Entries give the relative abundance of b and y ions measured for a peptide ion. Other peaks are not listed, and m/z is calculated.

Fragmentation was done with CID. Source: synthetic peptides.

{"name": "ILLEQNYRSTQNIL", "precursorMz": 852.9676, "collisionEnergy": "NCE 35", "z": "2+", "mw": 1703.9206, "Mz": [469.30,487.29,597.36,609.83,618.82,673.86,675.37,711.40,730.88,739.88,787.42,831.47,874.47,994.53,1030.57,1108.57,1117.60,1218.65,1236.63,1346.71,1365.68], "RelativeIntensity": [4,2,2,4,4,22,4,2,73,9,100,9,4,7,16,7,4,11,7,16,4], "assignment": ["b4","y4","b5","b10(2+)","y10(2+)","b11(2+)","y6","b6","b12(2+)","y12(2+)","b13(2+)","y7","b7","y8","b8","y9","b9","b10","y10","b11","y11"]}

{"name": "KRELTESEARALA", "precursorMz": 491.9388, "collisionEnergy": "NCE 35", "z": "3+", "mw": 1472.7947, "Mz": [203.14,274.18,285.20,314.69,315.68,359.20,379.21,414.25,422.73,423.72,430.28,474.24,487.25,501.31,522.77,527.33,600.82,628.38,630.36,636.34,673.36,692.88,717.39,757.42,846.43], "RelativeIntensity": [7,2,2,13,2,13,48,7,18,3,15,27,10,85,7,8,15,57,50,53,17,78,100,22,15], "assignment": ["y2","y3","b2","b5(2+)","y6(2+)","y7(2+)","b6(2+)","b3","b7(2+)","y8(2+)","y4","y9(2+)","b8(2+)","y5","b9(2+)","b4","b10(2+)","b5","y6","b11(2+)","y12(2+)","b12(2+)","y7","b6","y8"]}

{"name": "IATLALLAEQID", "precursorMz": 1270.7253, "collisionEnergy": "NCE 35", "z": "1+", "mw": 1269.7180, "Mz": [470.30,583.38,688.35,696.47,767.50,801.44,872.47,896.55,1024.60,1137.69], "RelativeIntensity": [3,2,3,10,13,1,2,22,59,100], "assignment": ["b5","b6","y6","b7","b8","y7","y8","b9","b10","b11"]}

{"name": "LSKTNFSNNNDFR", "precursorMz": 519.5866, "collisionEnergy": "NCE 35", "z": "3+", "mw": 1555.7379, "Mz": [175.12,201.12,322.19,329.22,333.15,346.19,390.18,430.27,433.69,437.21,446.73,503.75,507.23,544.31,551.26,560.77,564.25,614.77,618.29,665.30,678.82,691.38,722.33,778.41,779.34,866.38,892.45], "RelativeIntensity": [6,13,100,3,13,10,55,6,45,42,19,32,13,19,45,13,6,6,90,65,94,35,97,19,77,13,10], "assignment": ["y1","b2","y2","b3","y5(2+)","b6(2+)","y6(2+)","b4","y7(2+)","y3","b8(2+)","b9(2+)","y8(2+)","b5","y4","b10(2+)","y9(2+)","y10(2+)","b11(2+)","y5","y11(2+)","b6","y12(2+)","b7","y6","y7","b8"]}

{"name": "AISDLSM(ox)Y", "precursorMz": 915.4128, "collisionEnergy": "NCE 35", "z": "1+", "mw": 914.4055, "Mz": [329.12,387.19,416.15,500.27,529.23,587.30,644.26,731.29,734.34,844.38], "RelativeIntensity": [19,23,60,36,21,50,25,99,100,2], "assignment": ["y2","b4","y3","b5","y4","b6","y5","y6","b7","y7"]}

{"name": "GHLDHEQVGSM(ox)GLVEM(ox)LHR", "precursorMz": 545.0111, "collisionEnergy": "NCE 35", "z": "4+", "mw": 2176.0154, "Mz": [175.12,195.09,280.63,286.65,308.17,312.18,345.15,351.17,354.17,400.71,402.20,403.18,409.18,421.21,422.18,423.20,425.26,454.23,457.25,458.72,459.88,485.76,487.23,492.90,496.91,530.74,535.92,559.28,560.26,572.30,584.93,585.62,602.79,604.26,622.62,623.96,631.30,632.77,661.65,668.31,680.84,689.30,701.34,707.34,738.85,744.87,800.41,803.37,809.39,817.36,876.89,877.92,916.43,933.43,970.51], "RelativeIntensity": [7,17,5,5,7,15,15,7,7,15,2,5,27,5,10,7,12,12,5,29,15,7,12,5,5,27,98,5,61,20,5,10,17,10,7,37,66,73,100,15,46,51,51,5,17,15,29,7,5,7,5,7,5,5,2], "assignment": ["y1","b2","b5(2+)","y4(2+)","b3","y2","b6(2+)","y5(2+)","b10(3+)","y6(2+)","y10(3+)","b11(3+)","b7(2+)","y11(3+)","b12(3+)","b4","y3","y12(3+)","y7(2+)","b8(2+)","b13(3+)","y8(2+)","b9(2+)","b14(3+)","y13(3+)","b10(2+)","b15(3+)","y9(2+)","b5","y4","b16(3+)","y15(3+)","y10(2+)","b11(2+)","b17(3+)","y16(3+)","y11(2+)","b12(2+)","y17(3+)","b18(3+)","y12(2+)","b6","y5","y18(3+)","b14(2+)","y13(2+)","y6","b15(2+)","y14(2+)","b7","b16(2+)","y15(2+)","b8","b17(2+)","y8"]}

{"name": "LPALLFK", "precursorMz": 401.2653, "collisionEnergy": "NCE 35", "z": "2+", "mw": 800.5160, "Mz": [211.14,282.18,294.18,344.72,407.27,508.35,520.35,591.39,655.42,688.44], "RelativeIntensity": [8,2,2,100,1,1,3,27,2,34], "assignment": ["b2","b3","y2","y6(2+)","y3","b5","y4","y5","b6","y6"]}

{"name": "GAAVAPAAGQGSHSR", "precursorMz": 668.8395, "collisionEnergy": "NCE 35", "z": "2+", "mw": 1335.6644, "Mz": [200.10,262.15,299.17,370.21,399.21,400.19,484.24,486.24,519.76,538.30,543.26,569.29,581.78,604.81,609.34,640.33,728.34,794.42,799.38,870.42,938.47,967.47,1038.51,1075.53], "RelativeIntensity": [2,1,5,14,2,2,40,2,31,2,6,8,2,9,11,16,13,3,8,4,3,100,25,2], "assignment": ["b3","y2","b4","b5","y3","y8(2+)","y10(2+)","y4","y11(2+)","b7","y5","y12(2+)","b14(2+)","y13(2+)","b8","y14(2+)","y7","b10","y8","y9","b12","y10","y11","b13"]}

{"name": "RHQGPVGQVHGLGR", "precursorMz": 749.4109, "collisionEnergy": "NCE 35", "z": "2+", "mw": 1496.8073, "Mz": [232.14,294.17,345.22,366.70,402.25,412.23,422.23,430.73,461.76,479.25,480.26,538.80,539.30,548.79,576.30,577.30,602.83,633.84,638.37,662.36,671.36,675.37,732.39,766.43,823.45,860.45,922.52,959.52,1019.57,1076.60,1096.58,1153.60,1204.65,1266.68,1323.70,1341.71], "RelativeIntensity": [4,12,3,1,13,2,12,4,4,31,11,3,33,18,5,58,1,38,17,49,76,26,100,7,22,24,2,49,26,79,24,6,33,5,22,86], "assignment": ["y2","b2","y3","b7(2+)","y4","y8(2+)","b3","b8(2+)","y9(2+)","b4","b9(2+)","y11(2+)","y5","b10(2+)","b5","b11(2+)","y12(2+)","b12(2+)","y6","b13(2+)","y13(2+)","b6","b7","y7","y8","b8","y9","b9","y10","y11","b10","b11","y12","b12","b13","y13"]}

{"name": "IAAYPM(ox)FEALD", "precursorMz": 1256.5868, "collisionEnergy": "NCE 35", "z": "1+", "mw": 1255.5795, "Mz": [594.28,663.32,810.39,838.37,939.43,1001.43,1010.47,1072.47,1123.55,1143.50], "RelativeIntensity": [2,3,6,100,35,29,51,10,90,6], "assignment": ["y5","b6","b7","y7","b8","y8","b9","y9","b10","y10"]}

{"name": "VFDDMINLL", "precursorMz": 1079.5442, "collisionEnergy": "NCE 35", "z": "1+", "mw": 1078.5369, "Mz": [359.23,362.17,472.31,477.20,608.24,718.38,721.32,833.41,835.37,948.45], "RelativeIntensity": [1,1,2,1,4,2,16,3,16,100], "assignment": ["y3","b3","y4","b4","b5","y6","b6","y7","b7","b8"]}

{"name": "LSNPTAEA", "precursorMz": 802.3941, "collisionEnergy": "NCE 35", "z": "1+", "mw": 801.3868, "Mz": [290.13,391.18,412.22,488.24,513.27,584.30,602.28,689.31,713.35], "RelativeIntensity": [1,2,1,98,12,64,27,2,100], "assignment": ["y3","y4","b4","y5","b5","b6","y6","y7","b7"]}

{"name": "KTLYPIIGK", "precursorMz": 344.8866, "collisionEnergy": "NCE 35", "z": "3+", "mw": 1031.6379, "Mz": [147.11,159.11,204.13,230.15,253.65,264.18,302.18,317.22,358.72,415.26,430.30,452.78,506.30,527.36,603.35,716.43], "RelativeIntensity": [3,5,10,1,8,92,60,100,34,12,26,3,69,34,31,7], "assignment": ["y1","y3(2+)","y2","b2","b4(2+)","y5(2+)","b5(2+)","y3","b6(2+)","b7(2+)","y4","y8(2+)","b4","y5","b5","b6"]}

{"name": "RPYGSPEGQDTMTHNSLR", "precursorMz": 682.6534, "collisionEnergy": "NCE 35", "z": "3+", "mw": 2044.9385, "Mz": [245.14,254.16,288.20,313.67,329.67,364.20,375.24,394.19,417.22,422.70,429.72,474.25,480.24,486.73,489.28,537.75,544.24,561.28,594.77,601.78,626.34,630.29,658.33,660.29,694.81,710.81,727.38,743.34,779.34,787.37,815.37,836.36,844.39,858.43,879.88,936.42,945.43,959.47,972.45,1074.50,1087.48,1188.53,1202.56,1259.58,1319.57,1420.62], "RelativeIntensity": [1,10,3,29,4,30,19,7,4,10,14,4,73,14,62,27,30,40,62,8,89,77,3,18,10,12,100,7,12,74,3,27,19,56,10,33,36,33,21,29,51,14,1,3,11,7], "assignment": ["y4(2+)","b2","y2","y5(2+)","b6(2+)","y6(2+)","y3","b7(2+)","b3","b8(2+)","y7(2+)","b4","y8(2+)","b9(2+)","y4","y9(2+)","b10(2+)","b5","b11(2+)","y10(2+)","y5","y11(2+)","b6","b12(2+)","y12(2+)","b13(2+)","y6","y13(2+)","b14(2+)","b7","y15(2+)","b15(2+)","b8","y7","b16(2+)","b17(2+)","y17(2+)","y8","b9","y9","b10","b11","y10","y11","b12","b13"]}